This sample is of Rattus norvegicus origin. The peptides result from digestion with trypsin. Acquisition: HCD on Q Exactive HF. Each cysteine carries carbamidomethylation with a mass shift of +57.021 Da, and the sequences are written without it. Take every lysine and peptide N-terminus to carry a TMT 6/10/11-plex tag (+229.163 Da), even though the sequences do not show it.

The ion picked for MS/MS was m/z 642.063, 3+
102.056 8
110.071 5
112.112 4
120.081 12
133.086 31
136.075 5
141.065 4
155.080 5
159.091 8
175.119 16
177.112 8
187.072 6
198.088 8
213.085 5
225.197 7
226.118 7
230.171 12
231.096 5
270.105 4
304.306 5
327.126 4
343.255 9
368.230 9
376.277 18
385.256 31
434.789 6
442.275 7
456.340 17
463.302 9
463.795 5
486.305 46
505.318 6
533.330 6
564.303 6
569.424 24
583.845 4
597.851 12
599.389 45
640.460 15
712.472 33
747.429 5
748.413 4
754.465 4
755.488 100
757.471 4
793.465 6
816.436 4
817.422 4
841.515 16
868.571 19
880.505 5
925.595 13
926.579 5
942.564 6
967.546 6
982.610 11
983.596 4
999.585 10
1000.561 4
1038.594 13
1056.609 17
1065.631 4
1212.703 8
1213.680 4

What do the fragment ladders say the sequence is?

The 3+ precursor at m/z 642.063 corresponds to a neutral mass of 1923.167 Da.

y ions read from the C-terminal end; the starting point is water plus a proton (19.018):
y1 175.119: +156.101 = R
y3 385.256: +210.137 = a gap (could be L/I + P, in either order)
y4 486.305: +101.049 = T
y5 599.389: +113.084 = L/I
y6 712.472: +113.083 = L/I
y7 841.515: +129.043 = E
y8 942.564: +101.049 = T
y9 999.585: +57.021 = G
y10 1056.609: +57.024 = G
Subtracting the last y ion from MH+: 867.57 = unidentified residues

Take a proton (1.007) as the start and read the b series from the N-terminus:
b1 343.255: +342.248 = L/I with the terminal +229.16
b2 456.340: +113.085 = L/I
b3 569.424: +113.084 = L/I
b4 640.460: +71.036 = A
b5 755.488: +115.028 = D
b6 868.571: +113.083 = L/I
b7 925.595: +57.024 = G
b8 982.610: +57.015 = G
b10 1212.703: +230.093 = a gap (could be E + T, or M + V, in either order)

The steps fix LLLADLGGTELLT<210.137>R, where a mass stands for residues that they leave open. Read L as L or I.

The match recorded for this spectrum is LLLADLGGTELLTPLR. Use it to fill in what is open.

210.137 = PL (calculated 210.137)
Peptide mass: 1923.161 Da (calculated).

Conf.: near certain, 99%
Fragment assignments: 175.119 y(1), 385.256 y(3), 486.305 y(4), 599.389 y(5), 712.472 y(6), 841.515 y(7), 942.564 y(8), 999.585 y(9), 1056.609 y(10), 343.255 b(1), 456.340 b(2), 569.424 b(3), 640.460 b(4), 755.488 b(5), 868.571 b(6), 925.595 b(7), 982.610 b(8), 1212.703 b(10), 368.230 y(3)-NH3, 1038.594 y(10)-H2O, 187.072 int. AD, 231.096 int. TE, 102.056 imm. E, 230.171 tag ion